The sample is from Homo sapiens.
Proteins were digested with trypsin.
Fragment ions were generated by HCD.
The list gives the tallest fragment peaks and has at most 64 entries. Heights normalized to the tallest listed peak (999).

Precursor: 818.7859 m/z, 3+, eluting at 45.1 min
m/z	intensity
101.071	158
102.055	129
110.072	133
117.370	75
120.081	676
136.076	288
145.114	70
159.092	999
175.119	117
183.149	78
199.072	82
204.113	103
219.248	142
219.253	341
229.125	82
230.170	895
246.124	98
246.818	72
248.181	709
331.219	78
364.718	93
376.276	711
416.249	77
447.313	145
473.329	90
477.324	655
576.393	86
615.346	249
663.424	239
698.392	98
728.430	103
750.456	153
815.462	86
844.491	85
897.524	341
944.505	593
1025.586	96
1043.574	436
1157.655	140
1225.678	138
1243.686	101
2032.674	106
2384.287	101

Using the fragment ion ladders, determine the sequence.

Precursor record: m/z 818.7859 | charge 3+ | neutral mass 2453.336 Da.

y ions: C-terminus first, starting mass water plus a proton (19.018):
y1 376.276: +357.258 = K(+229.16)
y2 477.324: +101.048 = T
y3 576.393: +99.069 = V
y4 663.424: +87.031 = S
y5 750.456: +87.032 = S
y6 897.524: +147.068 = F
y7 1025.586: +128.062 = Q
From the final y ion to the full peptide (MH+): 1428.76 = unidentified residues

Reading from the N-terminal end, the b series starts at a proton (1.007):
b1 416.249: +415.242 = W with the terminal +229.16
b3 615.346: +199.097 = possibly A + Q (order not shown)
b4 728.430: +113.084 = L/I
b5 815.462: +87.032 = S
b6 944.505: +129.043 = E
b7 1043.574: +99.069 = V
b9 1243.686: +200.112 = possibly L/I + S, or T + V (order not shown)

Between the cleavages of b 1243.686 and y 1025.586, by the precursor mass: 186.08 = W

The steps fix (+229.16)-W(199.097 Da)LSEV(200.112 Da)WQFSSVTK(+229.16), where a mass stands for residues that they leave open. L = Leu or Ile.

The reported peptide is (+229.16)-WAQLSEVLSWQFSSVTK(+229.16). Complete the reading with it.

199.097: AQ, 199.096 by calculation
200.112: LS, 200.116 by calculation
Whole peptide: calculated 2453.336 Da, measured 2453.336.

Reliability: 0.99
Annotated peaks: imm W = 159.092, intact tag = 230.170, y1 = 376.276, imm F = 120.081, y2 = 477.324, b6 = 944.505, b7 = 1043.574, y6 = 897.524, b3 = 615.346, y4 = 663.424, imm Q = 101.071, y5 = 750.456, b9-H2O = 1225.678, imm E = 102.055, b4 = 728.430, b9 = 1243.686, y7 = 1025.586, b5 = 815.462, y3 = 576.393, b1 = 416.249